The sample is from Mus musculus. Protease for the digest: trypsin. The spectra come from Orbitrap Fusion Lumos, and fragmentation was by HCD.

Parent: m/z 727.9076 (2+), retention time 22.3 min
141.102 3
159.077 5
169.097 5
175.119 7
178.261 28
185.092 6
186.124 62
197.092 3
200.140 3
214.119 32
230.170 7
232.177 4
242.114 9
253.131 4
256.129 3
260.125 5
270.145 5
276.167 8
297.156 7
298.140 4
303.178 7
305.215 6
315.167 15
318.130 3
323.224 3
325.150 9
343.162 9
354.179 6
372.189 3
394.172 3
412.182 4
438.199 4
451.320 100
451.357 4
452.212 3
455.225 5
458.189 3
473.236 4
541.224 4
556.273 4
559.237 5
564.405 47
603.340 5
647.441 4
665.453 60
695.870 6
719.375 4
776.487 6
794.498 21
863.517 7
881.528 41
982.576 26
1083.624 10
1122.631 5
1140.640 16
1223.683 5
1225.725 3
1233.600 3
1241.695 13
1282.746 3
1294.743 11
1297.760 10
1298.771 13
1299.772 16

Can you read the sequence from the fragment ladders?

The neutral mass of the precursor (m/z 727.9076, 2+) is 1453.801 Da.

y ladder from the C-terminus, baseline water + proton = 19.018:
y1 451.320: +432.302 = K(+304.21)
y2 564.405: +113.085 = L/I
y3 665.453: +101.048 = T
y4 794.498: +129.045 = E
y5 881.528: +87.030 = S
y6 982.576: +101.048 = T
y7 1083.624: +101.048 = T
y8 1140.640: +57.016 = G
y9 1241.695: +101.055 = T
Last y -> MH+ (whole peptide): 213.11 = a gap that fits G + R, or N + V (order open)

b-ion series, N-terminus onward, starting at 1.007 (a proton):
b2 214.119: +213.112 = a gap that fits G + R, or N + V (order open)
b3 315.167: +101.048 = T
b4 372.189: +57.022 = G
b5 473.236: +101.047 = T

Combined: [213.112 Da]TGTTSETLK(+304.21). These steps give only the mass of each gap. L = Leu or Ile.

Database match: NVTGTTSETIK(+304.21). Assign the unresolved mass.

NV weighs 213.111, for the gap of 213.112.
The peptide's calculated mass is 1453.795 Da.

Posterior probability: 0.99
Peaks accounted for: 159.077 [int. TG] | 186.124 [a2] | 197.092 [b2-NH3] | 214.119 [b2] | 242.114 [int. TGT-H2O] | 260.125 [int. TGT] | 297.156 [b3-H2O] | 298.140 [b3-NH3] | 305.215 [intact tag] | 315.167 [b3] | 318.130 [int. TSE] | 354.179 [b4-H2O] | 372.189 [b4] | 451.320 [y1] | 455.225 [b5-H2O] | 473.236 [b5] | 556.273 [b6-H2O] | 564.405 [y2] | 647.441 [y3-H2O] | 665.453 [y3] | 776.487 [y4-H2O] | 794.498 [y4] | 863.517 [y5-H2O] | 881.528 [y5] | 982.576 [y6] | 1083.624 [y7] | 1122.631 [y8-H2O] | 1140.640 [y8] | 1223.683 [y9-H2O] | 1241.695 [y9]